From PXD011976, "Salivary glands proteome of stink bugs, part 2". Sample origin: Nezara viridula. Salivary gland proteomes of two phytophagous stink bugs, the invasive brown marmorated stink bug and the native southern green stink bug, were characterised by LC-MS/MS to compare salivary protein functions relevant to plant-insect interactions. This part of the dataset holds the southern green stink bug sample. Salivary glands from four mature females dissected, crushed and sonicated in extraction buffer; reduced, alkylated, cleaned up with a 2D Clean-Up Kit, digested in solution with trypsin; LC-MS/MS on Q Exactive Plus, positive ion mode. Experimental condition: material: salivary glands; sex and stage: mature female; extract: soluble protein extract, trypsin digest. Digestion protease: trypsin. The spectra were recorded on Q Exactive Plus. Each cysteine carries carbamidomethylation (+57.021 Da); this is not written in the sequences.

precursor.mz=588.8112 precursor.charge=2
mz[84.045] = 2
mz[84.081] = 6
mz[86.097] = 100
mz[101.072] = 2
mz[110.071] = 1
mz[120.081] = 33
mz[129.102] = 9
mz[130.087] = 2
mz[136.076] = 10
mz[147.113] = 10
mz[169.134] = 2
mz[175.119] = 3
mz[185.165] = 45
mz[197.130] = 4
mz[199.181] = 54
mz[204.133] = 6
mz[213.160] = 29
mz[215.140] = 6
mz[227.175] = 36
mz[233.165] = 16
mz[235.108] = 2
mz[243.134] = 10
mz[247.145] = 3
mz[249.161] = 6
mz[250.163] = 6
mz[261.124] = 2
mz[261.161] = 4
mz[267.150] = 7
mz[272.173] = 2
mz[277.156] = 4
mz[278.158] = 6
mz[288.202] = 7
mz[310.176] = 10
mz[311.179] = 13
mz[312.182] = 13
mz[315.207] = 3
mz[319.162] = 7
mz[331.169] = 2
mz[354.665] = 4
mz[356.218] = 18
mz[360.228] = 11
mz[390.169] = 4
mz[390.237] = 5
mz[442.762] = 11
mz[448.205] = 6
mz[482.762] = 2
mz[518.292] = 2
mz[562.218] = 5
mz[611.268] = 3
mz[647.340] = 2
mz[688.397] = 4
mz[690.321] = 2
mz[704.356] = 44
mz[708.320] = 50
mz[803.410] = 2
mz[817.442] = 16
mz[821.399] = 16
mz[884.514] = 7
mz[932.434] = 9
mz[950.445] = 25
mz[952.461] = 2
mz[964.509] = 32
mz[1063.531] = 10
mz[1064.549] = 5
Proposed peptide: ILELPYEGDK (near certain, 99%)
Mods: none; Monoisotopic mass: 1175.6074 Da; Bonds covered: 8 of 9; Organism: Nezara viridula
Annotation: Imm-E-H2O 84.045, Imm-K-NH3 84.081, Imm-L/I 86.097, y1-H2O+ 129.102, y1-NH3+ 130.087, Imm-Y 136.076, y1+ 147.113, a2+ 199.181, LE-CO internal 215.140, b2+ 227.175, LE internal 243.134, PY internal 261.124, y3+ 319.162, y6++ 354.665, b3+ 356.218, PYE internal 390.169, y4+ 448.205, PYEGD internal 562.218, y5+ 611.268, y6+ 708.320, y7+ 821.399, y8-H2O+ 932.434, y8+ 950.445, y9+ 1063.531
Another precursor seems to contribute: LVFLGEQSVGK/2 at m/z 588.84, with y2+ 204.133, b2+ 213.160, b3+ 360.228, y4+ 390.237, y5+ 518.292, y6+ 647.340, y7+ 704.356, y8+ 817.442, y9+ 964.509